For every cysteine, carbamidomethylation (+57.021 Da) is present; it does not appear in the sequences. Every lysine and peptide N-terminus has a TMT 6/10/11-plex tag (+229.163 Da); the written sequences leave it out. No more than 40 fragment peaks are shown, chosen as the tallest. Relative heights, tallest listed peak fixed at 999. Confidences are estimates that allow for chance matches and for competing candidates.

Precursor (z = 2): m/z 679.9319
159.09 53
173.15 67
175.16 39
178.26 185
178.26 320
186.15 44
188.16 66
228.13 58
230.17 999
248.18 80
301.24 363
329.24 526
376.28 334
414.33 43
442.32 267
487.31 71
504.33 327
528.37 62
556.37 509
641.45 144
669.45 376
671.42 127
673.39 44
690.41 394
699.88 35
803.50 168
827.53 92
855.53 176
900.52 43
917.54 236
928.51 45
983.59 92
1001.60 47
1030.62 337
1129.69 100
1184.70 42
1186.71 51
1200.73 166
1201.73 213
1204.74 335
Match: VLNLWQK
Estimated confidence: confident
Competing matches: nothing close
Elemental formula: C59[13C]8H109N13[15N]2O14 | Mass error: +0.4 ppm | Matched intensity: 76% | Bonds covered: 6 of 6 | Precursor neutral mass: 1357.849 Da | Stretches of unproven order: none
Fragment annotation: 376.28 is y1+; 504.33 is y2+; 690.41 is y3+; 803.50 is y4+; 917.54 is y5+; 1030.62 is y6+; 329.24 is b1+; 442.32 is b2+; 556.37 is b3+; 669.45 is b4+; 855.53 is b5+; 983.59 is b6+; 487.31 is y2-NH3+; 673.39 is y3-NH3+; 900.52 is y5-NH3+; 301.24 is a1+; 414.33 is a2+; 528.37 is a3+; 641.45 is a4+; 827.53 is a5+; 671.42 is p-NH3++; 228.13 is int. LN; 159.09 is Imm-W; 230.17 is intact tag

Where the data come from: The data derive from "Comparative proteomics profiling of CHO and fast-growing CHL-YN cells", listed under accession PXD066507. Sample source (organism): Cricetulus griseus. RIPA lysis, DTT/iodoacetamide, SP3 cleanup, on-bead trypsin digestion, TMT10plex labelling, pooling, basic reversed-phase fractionation into 24 fractions; nanoLC C18 90 min gradient, Orbitrap Fusion Lumos, data-dependent top-15 HCD MS2. Recorded for this sample: tmt channels: CHO-K1-IgG cells, CHL-YN-IgG cells, lung tissue (triplicates); fraction: 23. Digested with trypsin. The spectra come from Orbitrap Fusion Lumos, and fragmentation was by HCD.